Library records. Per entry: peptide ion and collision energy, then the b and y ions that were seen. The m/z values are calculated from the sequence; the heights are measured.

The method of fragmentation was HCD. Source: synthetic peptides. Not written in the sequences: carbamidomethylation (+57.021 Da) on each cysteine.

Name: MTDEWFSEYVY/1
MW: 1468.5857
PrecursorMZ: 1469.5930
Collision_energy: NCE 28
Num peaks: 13
233.095 60 b2
281.150 30 y2
348.122 160 b3
444.213 30 y3
477.165 669 b4
663.244 869 b5
807.356 60 y6
810.313 999 b6
897.345 370 b7
993.435 70 y7
1026.387 759 b8
1189.451 789 b9
1288.519 300 b10

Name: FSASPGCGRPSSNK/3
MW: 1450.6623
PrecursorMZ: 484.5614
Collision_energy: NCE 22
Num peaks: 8
235.108 220 b2
306.145 20 b3
393.177 50 b4
481.727 30 y9^2
530.254 689 y10^2
573.770 420 y11^2
609.288 999 y12^2
652.804 549 y13^2

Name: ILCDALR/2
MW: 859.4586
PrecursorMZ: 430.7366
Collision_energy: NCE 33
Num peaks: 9
175.119 140 y1
227.175 70 b2
288.203 30 y2
317.652 30 y5^2
359.240 300 y3
374.195 20 y6^2
474.267 200 y4
634.298 999 y5
747.382 440 y6

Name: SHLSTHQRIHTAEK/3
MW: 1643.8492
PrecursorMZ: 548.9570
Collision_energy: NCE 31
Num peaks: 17
147.113 250 y1
225.098 780 b2
276.155 62 y2
338.182 219 b3
347.193 31 y3
448.240 62 y4
474.244 31 b8^2
560.305 62 y9^2
585.299 94 y5
599.315 62 b10^2
610.828 62 y10^2
649.839 31 b11^2
654.344 593 y11^2
685.358 94 b12^2
710.886 999 y12^2
749.879 156 b13^2
947.481 31 b8

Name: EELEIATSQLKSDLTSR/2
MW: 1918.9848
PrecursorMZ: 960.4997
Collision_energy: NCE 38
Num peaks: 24
175.119 140 y1
259.092 999 b2
262.151 80 y2
363.199 110 y3
372.177 490 b3
476.283 779 y4
501.219 340 b4
567.809 60 y10^2
591.310 130 y5
614.303 60 b5
618.333 90 y11^2
653.852 70 y12^2
678.342 380 y6
685.340 30 b6
710.394 70 y13^2
774.915 30 y14^2
806.437 390 y7
919.521 330 y8
1047.579 210 y9
1134.611 450 y10
1235.659 589 y11
1306.696 809 y12
1419.780 230 y13
1548.823 80 y14

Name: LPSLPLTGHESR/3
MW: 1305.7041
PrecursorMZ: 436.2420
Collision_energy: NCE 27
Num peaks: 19
211.144 118 b2
262.151 59 y2
264.630 44 y4^2
293.141 29 y5^2
298.176 88 b3
343.664 44 y6^2
391.194 59 y3
400.206 29 y7^2
411.260 15 b4
448.733 999 y8^2
505.275 176 y9^2
508.313 15 b5
528.253 29 y4
548.791 176 y10^2
585.274 103 y5
597.317 206 y11^2
686.322 147 y6
799.406 44 y7
896.458 235 y8